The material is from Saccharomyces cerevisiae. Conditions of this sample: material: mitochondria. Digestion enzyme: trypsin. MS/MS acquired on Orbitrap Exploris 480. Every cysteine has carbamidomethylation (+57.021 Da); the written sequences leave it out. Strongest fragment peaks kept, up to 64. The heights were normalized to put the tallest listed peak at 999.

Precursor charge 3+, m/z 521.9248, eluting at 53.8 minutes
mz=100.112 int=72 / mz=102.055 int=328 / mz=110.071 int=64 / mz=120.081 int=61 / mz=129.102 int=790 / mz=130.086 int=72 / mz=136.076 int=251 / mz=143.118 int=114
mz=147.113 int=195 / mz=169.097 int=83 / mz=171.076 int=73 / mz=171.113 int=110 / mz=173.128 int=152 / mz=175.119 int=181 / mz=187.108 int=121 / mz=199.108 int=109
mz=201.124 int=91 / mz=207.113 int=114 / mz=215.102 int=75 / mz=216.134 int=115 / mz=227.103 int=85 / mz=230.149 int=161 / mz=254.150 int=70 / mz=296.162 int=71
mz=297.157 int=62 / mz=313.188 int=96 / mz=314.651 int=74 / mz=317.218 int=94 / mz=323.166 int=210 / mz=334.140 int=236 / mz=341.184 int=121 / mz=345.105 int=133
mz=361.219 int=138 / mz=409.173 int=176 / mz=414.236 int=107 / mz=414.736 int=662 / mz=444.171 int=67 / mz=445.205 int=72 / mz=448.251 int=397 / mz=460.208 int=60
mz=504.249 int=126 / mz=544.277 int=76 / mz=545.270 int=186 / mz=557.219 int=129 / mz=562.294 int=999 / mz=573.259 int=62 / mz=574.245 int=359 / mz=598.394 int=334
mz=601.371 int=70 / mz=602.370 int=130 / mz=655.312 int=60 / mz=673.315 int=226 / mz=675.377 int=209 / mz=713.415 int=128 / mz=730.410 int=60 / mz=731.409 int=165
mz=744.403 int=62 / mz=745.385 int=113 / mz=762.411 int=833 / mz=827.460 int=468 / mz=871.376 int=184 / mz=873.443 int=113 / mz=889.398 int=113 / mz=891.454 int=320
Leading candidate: TKN[+0.9840]DNVESLNSSVR
Chance of being right: 80%
Also possible: TKNDN[+0.9840]VESLNSSVR (15%)
The fragments leave the site open.
Species: Saccharomyces cerevisiae
Peak assignments under the best match:
mz=100.112 int=72 none / mz=102.055 int=328 Imm-E / mz=110.071 int=64 none / mz=120.081 int=61 none / mz=129.102 int=790 none / mz=130.086 int=72 none / mz=136.076 int=251 none / mz=143.118 int=114 none
mz=147.113 int=195 none / mz=169.097 int=83 internal-SV-H2O / mz=171.076 int=73 none / mz=171.113 int=110 none / mz=173.128 int=152 internal-SL-CO / mz=175.119 int=181 y1 / mz=187.108 int=121 internal-SV / mz=199.108 int=109 none
mz=201.124 int=91 internal-SL / mz=207.113 int=114 none / mz=215.102 int=75 none / mz=216.134 int=115 none / mz=227.103 int=85 none / mz=230.149 int=161 b2 / mz=254.150 int=70 none / mz=296.162 int=71 none
mz=297.157 int=62 none / mz=313.188 int=96 none / mz=314.651 int=74 none / mz=317.218 int=94 none / mz=323.166 int=210 none / mz=334.140 int=236 none / mz=341.184 int=121 none / mz=345.105 int=133 internal-N[+0.9840]DN
mz=361.219 int=138 y3 / mz=409.173 int=176 none / mz=414.236 int=107 none / mz=414.736 int=662 none / mz=444.171 int=67 internal-N[+0.9840]DNV / mz=445.205 int=72 none / mz=448.251 int=397 y4 / mz=460.208 int=60 b4
mz=504.249 int=126 none / mz=544.277 int=76 none / mz=545.270 int=186 y5-NH3 / mz=557.219 int=129 b5-NH3 / mz=562.294 int=999 y5 / mz=573.259 int=62 none / mz=574.245 int=359 b5 / mz=598.394 int=334 none
mz=601.371 int=70 none / mz=602.370 int=130 none / mz=655.312 int=60 none / mz=673.315 int=226 b6 / mz=675.377 int=209 y6 / mz=713.415 int=128 none / mz=730.410 int=60 none / mz=731.409 int=165 none
mz=744.403 int=62 y7-H2O / mz=745.385 int=113 y7-NH3 / mz=762.411 int=833 y7 / mz=827.460 int=468 none / mz=871.376 int=184 b8-H2O / mz=873.443 int=113 y8-H2O / mz=889.398 int=113 b8 / mz=891.454 int=320 y8